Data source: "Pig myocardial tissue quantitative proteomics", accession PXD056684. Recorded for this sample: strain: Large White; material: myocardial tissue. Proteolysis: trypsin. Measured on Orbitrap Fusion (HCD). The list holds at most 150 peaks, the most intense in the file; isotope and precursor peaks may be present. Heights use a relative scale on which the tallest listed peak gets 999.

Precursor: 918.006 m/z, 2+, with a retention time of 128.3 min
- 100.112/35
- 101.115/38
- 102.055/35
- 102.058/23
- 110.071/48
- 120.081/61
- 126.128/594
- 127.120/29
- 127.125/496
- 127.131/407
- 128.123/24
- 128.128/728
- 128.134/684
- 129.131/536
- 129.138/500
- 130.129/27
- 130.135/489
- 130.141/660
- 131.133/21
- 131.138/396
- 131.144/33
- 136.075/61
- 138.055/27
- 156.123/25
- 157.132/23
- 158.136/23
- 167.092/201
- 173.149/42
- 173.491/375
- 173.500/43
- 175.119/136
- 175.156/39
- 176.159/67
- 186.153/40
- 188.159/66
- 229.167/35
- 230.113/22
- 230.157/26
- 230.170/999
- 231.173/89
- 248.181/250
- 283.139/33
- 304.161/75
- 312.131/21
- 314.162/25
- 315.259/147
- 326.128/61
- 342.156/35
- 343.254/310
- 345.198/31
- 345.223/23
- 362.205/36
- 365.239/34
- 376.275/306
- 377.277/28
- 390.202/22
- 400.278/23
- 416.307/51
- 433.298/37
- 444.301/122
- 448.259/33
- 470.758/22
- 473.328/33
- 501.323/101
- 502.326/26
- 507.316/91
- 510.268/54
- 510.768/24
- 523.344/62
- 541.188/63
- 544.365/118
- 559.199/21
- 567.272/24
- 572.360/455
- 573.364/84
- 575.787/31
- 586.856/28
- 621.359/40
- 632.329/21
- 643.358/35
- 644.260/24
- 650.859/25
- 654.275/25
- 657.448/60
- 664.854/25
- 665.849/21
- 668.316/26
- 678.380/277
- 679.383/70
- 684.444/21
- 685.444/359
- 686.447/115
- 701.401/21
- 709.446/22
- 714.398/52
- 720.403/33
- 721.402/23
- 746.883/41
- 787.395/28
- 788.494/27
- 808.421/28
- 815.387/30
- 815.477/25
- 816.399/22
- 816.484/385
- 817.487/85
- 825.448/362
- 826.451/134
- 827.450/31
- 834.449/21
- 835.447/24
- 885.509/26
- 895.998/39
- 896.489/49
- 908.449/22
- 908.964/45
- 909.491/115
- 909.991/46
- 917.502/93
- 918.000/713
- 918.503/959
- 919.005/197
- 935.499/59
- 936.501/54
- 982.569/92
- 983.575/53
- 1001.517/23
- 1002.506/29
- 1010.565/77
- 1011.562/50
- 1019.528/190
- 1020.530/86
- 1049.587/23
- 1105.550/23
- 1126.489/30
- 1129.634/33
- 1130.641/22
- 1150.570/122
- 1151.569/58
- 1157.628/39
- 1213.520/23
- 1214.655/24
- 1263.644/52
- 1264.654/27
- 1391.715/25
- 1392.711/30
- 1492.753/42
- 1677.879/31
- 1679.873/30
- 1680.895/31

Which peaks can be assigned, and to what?
376.275  y1 +K[TMT6plex]
507.316  y2 +M
621.359  y3 +N
678.380  y4 +G
825.448  y5 +F
1019.528  y6 +H[Carbamidomethyl]
510.268  y6^2
1150.570  y7 +M
575.787  y7^2
1263.644  y8 +I
632.329  y8^2
1391.715  y10 +GA
1492.753  y11 +T
746.883  y11^2
343.254  b1 +[TMT6plex]-L
444.301  b2 +T
501.323  b3 +G
572.360  b4 +A
685.444  b5 +I
816.484  b6 +M
1010.565  b7 +H[Carbamidomethyl]
1157.628  b8 +F
1214.655  b9 +G
664.854  b10^2 +N
808.421  y5-NH3
1002.506  y6-NH3
567.272  y7-NH3^2
315.259  a1
416.307  a2
473.328  a3
544.365  a4
657.448  a5
788.494  a6
982.569  a7
1129.634  a8
909.491  parent-NH3^2
918.000  parent^2
230.113  int TGA
314.162  int H[Carbamidomethyl]F-CO
326.128  int MH[Carbamidomethyl]
342.156  int H[Carbamidomethyl]F
110.071  H immonium
120.081  F immonium
230.170  tag ion
126.128  reporter ion
127.120  reporter ion
127.125  reporter ion
127.131  reporter ion
128.123  reporter ion
128.128  reporter ion
128.134  reporter ion
129.131  reporter ion
129.138  reporter ion
130.129  reporter ion
130.135  reporter ion
130.141  reporter ion
131.133  reporter ion
131.138  reporter ion
131.144  reporter ion
231.173  tag ion M+1
377.277  y1 M+1
502.326  b3 M+1
510.768  y6^2 M+1
573.364  b4 M+1
679.383  y4 M+1
686.447  b5 M+1
817.487  b6 M+1
826.451  y5 M+1
827.450  y5 M+2
909.991  parent-NH3^2 M+1
918.503  parent^2 M+1
919.005  parent^2 M+2
983.575  a7 M+1
1011.562  b7 M+1
1020.530  y6 M+1
1130.641  a8 M+1
1151.569  y7 M+1
1264.654  y8 M+1
1392.711  y10 M+1

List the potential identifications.
[TMT6plex]-LTGAIMH[Carbamidomethyl]FGNMK[TMT6plex] - highly likely, 90%

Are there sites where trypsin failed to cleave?
The peptide contains none.

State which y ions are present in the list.
y1, y2, y3, y4, y5, y6, y7, y8, y10 and y11.

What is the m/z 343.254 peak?
The identity of the m/z 343.254 peak is b1: the first residue (L), charge 1+.

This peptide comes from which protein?
Myosin-7 (MYH7, P79293), residues 352 to 363; number of other genes with the same peptide: 15.